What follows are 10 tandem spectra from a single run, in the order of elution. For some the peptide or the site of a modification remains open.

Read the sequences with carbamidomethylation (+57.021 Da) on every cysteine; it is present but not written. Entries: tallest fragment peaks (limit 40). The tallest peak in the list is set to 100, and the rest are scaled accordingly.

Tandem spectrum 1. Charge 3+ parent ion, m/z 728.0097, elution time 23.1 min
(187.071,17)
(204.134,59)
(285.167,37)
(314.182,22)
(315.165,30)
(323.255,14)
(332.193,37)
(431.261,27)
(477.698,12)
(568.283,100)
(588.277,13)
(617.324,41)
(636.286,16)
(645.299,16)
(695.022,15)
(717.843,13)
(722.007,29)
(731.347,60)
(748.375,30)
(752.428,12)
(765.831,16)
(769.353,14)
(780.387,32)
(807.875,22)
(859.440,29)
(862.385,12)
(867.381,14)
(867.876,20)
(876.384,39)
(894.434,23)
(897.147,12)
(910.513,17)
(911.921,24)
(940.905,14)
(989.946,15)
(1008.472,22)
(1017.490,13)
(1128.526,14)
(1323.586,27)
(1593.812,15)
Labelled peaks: 187.071 is AD internal; 204.134 is y(2); 285.167 is b(3); 314.182 is y(3)-H2O; 315.165 is y(3)-NH3; 332.193 is y(3); 431.261 is y(4); 568.283 is b(6); 617.324 is y(6); 636.286 is b(12)-NH3 2+; 722.007 is precursor-H2O 3+; 731.347 is b(7); 780.387 is y(7); 807.875 is y(14) 2+; 859.440 is b(8); 867.381 is b(16)-H2O 2+; 867.876 is b(16)-NH3 2+; 876.384 is b(16) 2+; 894.434 is y(8); 989.946 is b(18) 2+; 1008.472 is y(9); 1323.586 is y(12)
Match: AGRPADYKGEENNYGEVQGK
Confidence: 0.99

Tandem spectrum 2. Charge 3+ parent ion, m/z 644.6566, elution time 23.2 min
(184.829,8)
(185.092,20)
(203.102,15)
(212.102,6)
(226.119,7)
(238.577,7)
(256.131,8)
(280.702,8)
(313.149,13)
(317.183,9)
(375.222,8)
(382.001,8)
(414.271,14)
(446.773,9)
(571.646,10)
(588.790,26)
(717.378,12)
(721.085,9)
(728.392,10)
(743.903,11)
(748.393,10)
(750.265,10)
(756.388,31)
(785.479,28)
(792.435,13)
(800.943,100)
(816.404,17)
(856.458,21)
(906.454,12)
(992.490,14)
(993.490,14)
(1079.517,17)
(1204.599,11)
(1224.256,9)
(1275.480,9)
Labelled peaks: 256.131 is SPA internal; 317.183 is b(3); 414.271 is y(4); 588.790 is y(12) 2+; 717.378 is y(7); 728.392 is a(8); 756.388 is b(8); 992.490 is y(10); 993.490 is y(10) 13C; 1079.517 is y(11)
Match: TKSPSSPAPSSSTSTDAPVK
Confidence: 0.90

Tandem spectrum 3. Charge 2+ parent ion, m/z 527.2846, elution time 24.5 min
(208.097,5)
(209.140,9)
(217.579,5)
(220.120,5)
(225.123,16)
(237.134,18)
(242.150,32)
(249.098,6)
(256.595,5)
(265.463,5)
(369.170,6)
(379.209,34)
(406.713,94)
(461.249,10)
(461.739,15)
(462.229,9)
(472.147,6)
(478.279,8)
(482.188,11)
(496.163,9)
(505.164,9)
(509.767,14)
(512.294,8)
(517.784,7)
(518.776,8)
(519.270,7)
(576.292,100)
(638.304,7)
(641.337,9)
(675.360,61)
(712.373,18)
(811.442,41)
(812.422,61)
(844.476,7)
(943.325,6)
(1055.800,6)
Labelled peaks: 209.140 is HV-CO internal; 225.123 is b(2)-NH3; 237.134 is HV internal; 242.150 is b(2); 379.209 is b(3); 406.713 is y(8) 2+; 461.249 is b(4)-NH3; 462.229 is y(9)-NH3 2+; 478.279 is b(4); 518.776 is precursor-NH3 2+; 519.270 is y(5); 576.292 is y(6); 675.360 is y(7); 812.422 is y(8)
Match: LQHVGMVGGR
Confidence: 0.90

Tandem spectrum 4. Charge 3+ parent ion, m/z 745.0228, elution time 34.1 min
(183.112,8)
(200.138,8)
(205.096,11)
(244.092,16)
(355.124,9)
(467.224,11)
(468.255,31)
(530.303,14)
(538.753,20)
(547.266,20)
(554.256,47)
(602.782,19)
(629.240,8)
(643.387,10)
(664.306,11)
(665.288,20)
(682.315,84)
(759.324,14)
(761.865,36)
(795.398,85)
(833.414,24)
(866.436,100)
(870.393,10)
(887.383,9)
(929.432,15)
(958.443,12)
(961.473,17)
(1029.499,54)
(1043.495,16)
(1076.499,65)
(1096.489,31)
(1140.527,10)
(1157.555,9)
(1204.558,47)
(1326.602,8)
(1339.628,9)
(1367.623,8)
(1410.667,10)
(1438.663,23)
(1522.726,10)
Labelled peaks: 205.096 is b(2); 244.092 is QD internal; 467.224 is y(3); 538.753 is b(9) 2+; 554.256 is y(4); 602.782 is b(10) 2+; 664.306 is y(5)-H2O; 665.288 is y(5)-NH3; 682.315 is y(5); 795.398 is y(6); 833.414 is b(7); 866.436 is y(7); 958.443 is y(15) 2+; 961.473 is b(8); 1029.499 is y(8); 1043.495 is y(17) 2+; 1076.499 is b(9); 1140.527 is y(9)-NH3; 1157.555 is y(9); 1204.558 is b(10); 1339.628 is a(11); 1367.623 is b(11); 1410.667 is a(12); 1438.663 is b(12)
Match: FGITREEQDQYAIQSYER
Confidence: 0.99

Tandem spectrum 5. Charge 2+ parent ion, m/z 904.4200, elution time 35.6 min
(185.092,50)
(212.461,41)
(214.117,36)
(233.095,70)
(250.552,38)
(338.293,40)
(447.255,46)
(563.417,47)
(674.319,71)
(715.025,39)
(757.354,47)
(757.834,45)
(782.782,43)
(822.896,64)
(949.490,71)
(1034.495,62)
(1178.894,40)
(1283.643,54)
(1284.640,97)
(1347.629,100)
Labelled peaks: 233.095 is b(2); 674.319 is y(12) 2+; 1034.495 is y(9); 1347.629 is y(12)
Match: MTLDPSESINNM[Oxidation]GNLR
Confidence: 0.60
Not ruled out: another sequence or form (prob. 0.40)

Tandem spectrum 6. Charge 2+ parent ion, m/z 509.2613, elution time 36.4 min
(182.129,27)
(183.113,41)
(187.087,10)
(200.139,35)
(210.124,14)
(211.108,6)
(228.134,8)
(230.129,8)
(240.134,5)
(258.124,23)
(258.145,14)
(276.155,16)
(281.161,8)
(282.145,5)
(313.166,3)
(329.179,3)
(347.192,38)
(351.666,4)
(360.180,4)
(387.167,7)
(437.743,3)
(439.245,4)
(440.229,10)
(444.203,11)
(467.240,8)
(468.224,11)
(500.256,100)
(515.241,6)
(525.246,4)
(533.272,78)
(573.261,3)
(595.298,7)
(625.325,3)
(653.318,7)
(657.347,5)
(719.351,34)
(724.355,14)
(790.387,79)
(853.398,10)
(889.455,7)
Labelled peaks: 200.139 is a(2); 210.124 is b(2)-H2O; 211.108 is b(2)-NH3; 228.134 is b(2); 230.129 is AW-CO internal; 258.124 is AW internal; 258.145 is y(2)-H2O; 276.155 is y(2); 281.161 is b(3)-H2O; 282.145 is b(3)-NH3; 329.179 is y(3)-H2O; 347.192 is y(3); 351.666 is y(5)-NH3 2+; 360.180 is y(5) 2+; 387.167 is WAE internal; 444.203 is AWW internal; 467.240 is b(4)-H2O; 468.224 is b(4)-NH3; 500.256 is precursor-H2O 2+; 515.241 is AWWA internal; 533.272 is y(4); 653.318 is b(5)-H2O; 719.351 is y(5); 724.355 is b(6)-H2O; 790.387 is y(6); 853.398 is b(7)-H2O; 889.455 is y(7)
Match: QVAWWAEK
Confidence: 0.99

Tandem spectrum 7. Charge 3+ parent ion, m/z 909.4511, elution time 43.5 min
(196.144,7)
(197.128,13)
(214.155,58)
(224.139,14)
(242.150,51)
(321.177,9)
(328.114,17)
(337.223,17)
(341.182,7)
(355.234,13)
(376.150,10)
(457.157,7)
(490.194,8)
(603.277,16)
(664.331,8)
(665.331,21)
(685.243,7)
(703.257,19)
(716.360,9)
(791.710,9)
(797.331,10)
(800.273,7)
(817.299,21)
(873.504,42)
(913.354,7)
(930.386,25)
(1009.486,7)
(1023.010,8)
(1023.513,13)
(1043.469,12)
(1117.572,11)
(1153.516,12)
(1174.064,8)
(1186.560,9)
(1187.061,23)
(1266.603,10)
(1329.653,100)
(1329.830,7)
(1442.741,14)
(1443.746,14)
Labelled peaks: 214.155 is a(2); 224.139 is b(2)-H2O; 242.150 is b(2); 321.177 is y(3); 328.114 is PDD internal; 337.223 is b(3)-H2O; 341.182 is PDK internal; 355.234 is b(3); 376.150 is DPY internal; 457.157 is PDED internal; 490.194 is PYDN internal; 603.277 is PYDNI internal; 664.331 is b(6)-H2O; 665.331 is y(12) 2+; 703.257 is PDDPYD internal; 716.360 is PYDNII internal; 873.504 is y(8); 1023.010 is y(18) 2+; 1023.513 is y(18) 2+ 13C; 1117.572 is y(10); 1153.516 is b(10)-H2O; 1186.560 is y(21) 2+; 1187.061 is y(21) 2+ 13C; 1266.603 is b(11)-H2O; 1329.653 is y(12); 1442.741 is y(13); 1443.746 is y(13) 13C
Match: QIIPDDPYDNIIPDEDPDKIVSSK
Confidence: 0.90

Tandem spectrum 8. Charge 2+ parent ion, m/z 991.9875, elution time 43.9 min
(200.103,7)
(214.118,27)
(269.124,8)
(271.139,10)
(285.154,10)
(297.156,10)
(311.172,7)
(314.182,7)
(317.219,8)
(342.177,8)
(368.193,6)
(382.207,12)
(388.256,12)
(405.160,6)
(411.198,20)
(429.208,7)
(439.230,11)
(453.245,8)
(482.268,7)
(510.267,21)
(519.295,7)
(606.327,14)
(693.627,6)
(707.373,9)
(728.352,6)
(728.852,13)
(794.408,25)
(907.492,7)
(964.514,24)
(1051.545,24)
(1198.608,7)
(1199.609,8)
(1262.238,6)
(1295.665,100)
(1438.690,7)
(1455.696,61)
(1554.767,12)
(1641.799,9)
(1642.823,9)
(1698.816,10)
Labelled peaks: 200.103 is AAG internal; 214.118 is b(3); 271.139 is AAAG internal; 285.154 is b(4); 314.182 is a(5); 317.219 is y(3); 342.177 is b(5); 388.256 is y(4); 405.160 is CPF internal; 411.198 is b(6)-H2O; 429.208 is b(6); 510.267 is b(7)-H2O; 519.295 is y(5); 606.327 is y(6); 707.373 is y(7); 728.352 is y(14) 2+; 794.408 is y(8); 907.492 is y(9); 964.514 is y(10); 1051.545 is y(11); 1198.608 is y(12); 1199.609 is y(12) 13C; 1295.665 is y(13); 1455.696 is y(14); 1554.767 is y(15); 1641.799 is y(16); 1698.816 is y(17)
Match: AAAAGSVCPFSGLSTSMAGLK
Confidence: 0.99

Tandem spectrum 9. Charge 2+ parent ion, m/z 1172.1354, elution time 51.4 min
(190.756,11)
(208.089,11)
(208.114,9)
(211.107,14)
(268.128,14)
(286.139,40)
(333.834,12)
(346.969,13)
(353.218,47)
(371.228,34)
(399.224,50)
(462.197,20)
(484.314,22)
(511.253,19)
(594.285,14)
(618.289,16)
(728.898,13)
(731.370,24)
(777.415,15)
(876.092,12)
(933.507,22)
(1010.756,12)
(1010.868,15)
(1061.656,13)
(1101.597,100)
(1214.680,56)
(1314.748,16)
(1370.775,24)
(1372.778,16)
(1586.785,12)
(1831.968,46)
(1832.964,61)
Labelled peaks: 211.107 is b(2)-H2O; 268.128 is b(3)-H2O; 286.139 is b(3); 371.228 is a(4); 399.224 is b(4); 462.197 is PSNY internal; 511.253 is PAGVAD internal; 618.289 is PSNYGV internal; 777.415 is y(7); 933.507 is y(9); 1101.597 is y(11); 1214.680 is y(12); 1370.775 is y(14); 1831.968 is y(18); 1832.964 is y(18) 13C
Match: EVGIIPSNYGVLPAGVADTIVMK
Confidence: 0.90

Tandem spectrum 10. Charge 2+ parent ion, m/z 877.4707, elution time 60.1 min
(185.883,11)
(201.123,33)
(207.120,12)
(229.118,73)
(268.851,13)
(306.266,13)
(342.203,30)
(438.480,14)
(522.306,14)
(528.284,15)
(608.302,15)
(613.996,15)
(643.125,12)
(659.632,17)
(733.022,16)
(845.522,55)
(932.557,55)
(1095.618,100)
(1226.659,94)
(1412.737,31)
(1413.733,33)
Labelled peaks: 201.123 is a(2); 229.118 is b(2); 342.203 is b(3); 522.306 is y(4); 528.284 is b(4); 845.522 is y(7); 932.557 is y(8); 1095.618 is y(9); 1226.659 is y(10); 1412.737 is y(11); 1413.733 is y(11) 13C
Match: DLLWMYSPLILYAR
Confidence: 0.99

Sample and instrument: The biological material was derived from Thermochaetoides thermophila. The sample: material: purified mitochondrial complex I. Protein cleavage by trypsin. MS2 spectra: HCD, acquired on Orbitrap Fusion Lumos.